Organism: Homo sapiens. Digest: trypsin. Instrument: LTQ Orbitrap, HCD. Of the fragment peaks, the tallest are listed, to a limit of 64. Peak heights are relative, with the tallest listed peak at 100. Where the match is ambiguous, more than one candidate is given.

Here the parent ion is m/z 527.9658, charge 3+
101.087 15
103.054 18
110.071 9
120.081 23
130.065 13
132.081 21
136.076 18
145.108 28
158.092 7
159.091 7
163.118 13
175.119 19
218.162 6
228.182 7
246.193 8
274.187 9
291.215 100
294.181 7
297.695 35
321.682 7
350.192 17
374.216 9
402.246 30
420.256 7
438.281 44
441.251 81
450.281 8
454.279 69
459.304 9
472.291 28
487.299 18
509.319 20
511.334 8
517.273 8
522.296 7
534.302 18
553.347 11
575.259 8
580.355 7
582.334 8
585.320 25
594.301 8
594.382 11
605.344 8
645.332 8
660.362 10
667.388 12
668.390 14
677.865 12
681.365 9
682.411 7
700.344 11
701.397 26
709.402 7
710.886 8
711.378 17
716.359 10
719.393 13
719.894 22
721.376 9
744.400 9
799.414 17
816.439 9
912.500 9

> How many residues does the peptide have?
Residues: 11.

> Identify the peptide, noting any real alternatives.
(+144.10)-TQLVDTADK(+144.10)FR, 99%

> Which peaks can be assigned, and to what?
175.119,y1
594.382,y3
297.695,y3(2+)
441.251,y6(2+)
374.216,b2
487.299,b3
701.397,b5
158.092,y1-17
660.362,y10-17(2+)
218.162,a1
459.304,a3
120.081,imm F
145.108,tag ion

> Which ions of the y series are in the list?
y1, y3 and y6.

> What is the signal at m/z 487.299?
The m/z 487.299 peak is b3, meaning the first 3 residues (TQL), charge 1+.

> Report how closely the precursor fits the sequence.
m/z (calc) = 527.9661; error = -0.6 ppm.